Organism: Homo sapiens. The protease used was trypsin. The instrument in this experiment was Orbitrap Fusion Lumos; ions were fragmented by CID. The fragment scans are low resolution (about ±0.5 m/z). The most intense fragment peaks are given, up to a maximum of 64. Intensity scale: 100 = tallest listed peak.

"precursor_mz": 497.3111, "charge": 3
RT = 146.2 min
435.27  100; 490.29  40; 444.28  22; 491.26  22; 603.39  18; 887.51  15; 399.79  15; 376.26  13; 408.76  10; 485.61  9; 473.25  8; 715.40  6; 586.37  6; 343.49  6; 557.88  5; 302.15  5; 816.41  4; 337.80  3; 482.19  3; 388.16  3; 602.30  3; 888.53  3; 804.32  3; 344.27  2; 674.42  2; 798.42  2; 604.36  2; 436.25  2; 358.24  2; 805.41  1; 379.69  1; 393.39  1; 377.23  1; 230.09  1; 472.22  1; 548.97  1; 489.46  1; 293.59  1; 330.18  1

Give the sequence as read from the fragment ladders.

Taking the precursor at m/z 497.3111 with its charge of 3+, we get a neutral mass of 1488.911 Da.

y ions: C-terminus first, starting mass water plus a proton (19.018):
y1 376.26: +357.24 = K(+229.16)
y2 490.29: +114.03 = N
y3 603.39: +113.10 = L/I
y4 674.42: +71.03 = A
Difference between MH+ and the last y ion: 815.50 = a gap of unknown composition

b series read N-terminus first; origin at a proton (1.007):
b(n) 602.30: +601.29 = possibly W + W, after taking off the terminal +229.16
b(n) 715.40: +113.10 = L/I
b(n) 816.41: +101.01 = T
b(n) 887.51: +71.10 = A
Beyond the last b ion, up to the whole peptide (MH+, less water): 584.40 = a gap of unknown composition

Combined: [601.29 Da]LTALNK[+229.1629]. These steps give only the mass of each gap. L stands for leucine or isoleucine, which have the same mass.

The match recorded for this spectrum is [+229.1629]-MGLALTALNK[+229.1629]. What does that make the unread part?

Gap 601.29 -> [+229.1629]-MGLA (601.346)
Peptide mass: 1488.910 Da (calculated).

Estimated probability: 99%
Fragment ions: y1 +K[+229.1629] (376.26) | y2 +N (490.29) | y3 +L (603.39) | y4 +A (674.42) | y4++ (337.80) | y5++ +T (388.16) | b4 (602.30) | b5 +L (715.40) | b6 +T (816.41) | b6++ (408.76) | b7 +A (887.51) | b7++ (444.28) | b9++ +LN (557.88) | y2-NH3 (473.25) | y3-NH3 (586.37) | b6-H2O (798.42) | b6-H2O++ (399.79) | b7-H2O++ (435.27) | y1 13C (377.23) | y3 13C (604.36)